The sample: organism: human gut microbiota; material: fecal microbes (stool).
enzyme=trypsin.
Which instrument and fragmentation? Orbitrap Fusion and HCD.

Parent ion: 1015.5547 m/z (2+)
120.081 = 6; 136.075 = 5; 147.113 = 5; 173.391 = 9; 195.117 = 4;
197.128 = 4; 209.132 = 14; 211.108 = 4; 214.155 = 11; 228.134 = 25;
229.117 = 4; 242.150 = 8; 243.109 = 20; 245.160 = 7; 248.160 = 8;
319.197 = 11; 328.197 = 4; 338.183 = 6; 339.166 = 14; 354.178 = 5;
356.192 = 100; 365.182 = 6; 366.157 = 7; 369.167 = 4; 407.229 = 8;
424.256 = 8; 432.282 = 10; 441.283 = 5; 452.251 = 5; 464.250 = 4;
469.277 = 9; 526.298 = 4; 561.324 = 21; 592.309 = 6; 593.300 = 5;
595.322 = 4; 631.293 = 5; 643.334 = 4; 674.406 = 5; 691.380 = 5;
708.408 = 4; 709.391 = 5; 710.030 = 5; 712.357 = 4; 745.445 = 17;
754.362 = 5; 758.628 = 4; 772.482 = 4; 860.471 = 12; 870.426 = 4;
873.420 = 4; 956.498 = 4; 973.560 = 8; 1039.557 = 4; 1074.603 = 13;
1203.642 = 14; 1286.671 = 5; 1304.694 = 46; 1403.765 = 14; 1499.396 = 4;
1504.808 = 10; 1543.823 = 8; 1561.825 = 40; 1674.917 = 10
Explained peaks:
147.113 y1+
211.108 b2-NH3+
214.155 int QI-CO
228.134 b2+
229.117 int LD
242.150 int QI
243.109 int NQ
248.160 y2+
319.197 y3+
328.197 a3+
338.183 b3-H2O+
339.166 b3-NH3+
356.192 b3+
432.282 y4+
441.283 a4+
452.251 b4-NH3+
469.277 b4+
526.298 b5+
561.324 y5+
674.406 y6+
708.408 b7-H2O+
709.391 b7-NH3+
745.445 y7+
860.471 y8+
956.498 b9+
973.560 y9+
1074.603 y10+
1203.642 y11+
1286.671 y12-H2O+
1304.694 y12+
1403.765 y13+
1504.808 y14+
1543.823 y15-H2O+
1561.825 y15+
1674.917 y16+
Sequences that fit:
1. LNQIGTVTETLDAIELATK (99%)
Mods: none
Chemical formula: C88H152N22O32
Precursor mass error: +0.3 ppm
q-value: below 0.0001
Measured neutral mass: 2029.095 Da
Order not fixed by the main ion series: L1-N2